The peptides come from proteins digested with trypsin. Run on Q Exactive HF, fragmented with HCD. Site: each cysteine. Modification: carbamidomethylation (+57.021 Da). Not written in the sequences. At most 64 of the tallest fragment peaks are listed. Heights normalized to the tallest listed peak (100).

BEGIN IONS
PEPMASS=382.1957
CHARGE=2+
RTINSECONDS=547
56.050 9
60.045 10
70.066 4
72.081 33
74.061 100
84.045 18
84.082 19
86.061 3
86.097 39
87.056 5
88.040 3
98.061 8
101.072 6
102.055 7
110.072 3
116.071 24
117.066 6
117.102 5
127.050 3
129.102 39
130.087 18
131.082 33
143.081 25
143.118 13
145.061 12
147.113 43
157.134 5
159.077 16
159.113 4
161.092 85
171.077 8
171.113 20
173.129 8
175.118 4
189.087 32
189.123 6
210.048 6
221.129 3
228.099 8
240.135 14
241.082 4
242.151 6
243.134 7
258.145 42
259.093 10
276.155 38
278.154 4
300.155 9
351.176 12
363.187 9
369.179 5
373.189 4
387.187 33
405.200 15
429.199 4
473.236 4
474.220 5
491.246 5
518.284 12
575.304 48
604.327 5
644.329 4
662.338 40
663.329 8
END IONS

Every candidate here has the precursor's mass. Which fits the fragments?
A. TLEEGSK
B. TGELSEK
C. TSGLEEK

Choice C (TSGLEEK). b and y ions matched to peaks: 2 for A, 5 for B and 7 for C.

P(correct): 0.99
Peaks accounted for: [(60.045, "S immonium"), (74.061, "a1"), (84.045, "E-H2O immonium"), (84.082, "K-NH3 immonium"), (86.097, "L/I immonium"), (102.055, "E immonium"), (117.066, "int(SG-CO)"), (127.050, "int(SG-H2O)"), (129.102, "y1-H2O"), (130.087, "y1-NH3"), (143.118, "int(GL-CO)"), (145.061, "int(SG)"), (147.113, "y1"), (161.092, "a2"), (171.077, "b2-H2O"), (171.113, "int(GL)"), (189.087, "b2"), (228.099, "b3-H2O"), (241.082, "int(EE-H2O)"), (243.134, "int(LE)"), (258.145, "y2-H2O"), (259.093, "int(EE)"), (276.155, "y2"), (300.155, "int(GLE)"), (373.189, "precursor-H2O(2+)"), (387.187, "y3-H2O"), (405.200, "y3"), (429.199, "int(GLEE)"), (518.284, "y4"), (575.304, "y5"), (644.329, "y6-H2O"), (662.338, "y6")]